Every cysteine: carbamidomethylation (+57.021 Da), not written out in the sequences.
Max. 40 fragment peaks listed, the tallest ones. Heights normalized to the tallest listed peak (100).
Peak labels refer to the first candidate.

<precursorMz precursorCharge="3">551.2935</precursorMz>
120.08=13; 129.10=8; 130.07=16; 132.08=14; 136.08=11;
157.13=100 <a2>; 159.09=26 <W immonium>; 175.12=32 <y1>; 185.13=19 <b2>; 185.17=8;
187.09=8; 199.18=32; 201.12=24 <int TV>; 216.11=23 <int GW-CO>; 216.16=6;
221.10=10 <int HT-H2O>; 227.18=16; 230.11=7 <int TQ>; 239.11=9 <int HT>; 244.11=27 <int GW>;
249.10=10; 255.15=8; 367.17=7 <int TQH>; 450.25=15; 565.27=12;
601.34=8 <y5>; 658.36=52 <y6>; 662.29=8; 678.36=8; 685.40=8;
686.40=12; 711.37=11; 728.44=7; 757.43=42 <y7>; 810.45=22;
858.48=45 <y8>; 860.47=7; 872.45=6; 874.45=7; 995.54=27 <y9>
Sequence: ALGWTQHTVGAQNIR
Certainty: confident
Modified residues: none | Chemical formula: C72H114N24O21 | Mass error: -0.2 ppm | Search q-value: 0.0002 | Protein: Formate dehydrogenase-O, major subunit (fdoG, B4F0S4) | Location: 408-422 | Organism: Proteus mirabilis | Peptide ends: one end was not made by the enzyme | Order not shown by the fragments: A1-L2, G3-Q6, A11-I14

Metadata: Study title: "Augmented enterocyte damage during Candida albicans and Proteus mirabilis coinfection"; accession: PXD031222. The study covers Candida albicans and Proteus mirabilis HI4320. The sample: strain: HI4320; medium: KBM cell culture medium; treatment: none (unconditioned medium); time: 5 h. The sample was digested using trypsin. Which instrument? Q Exactive HF.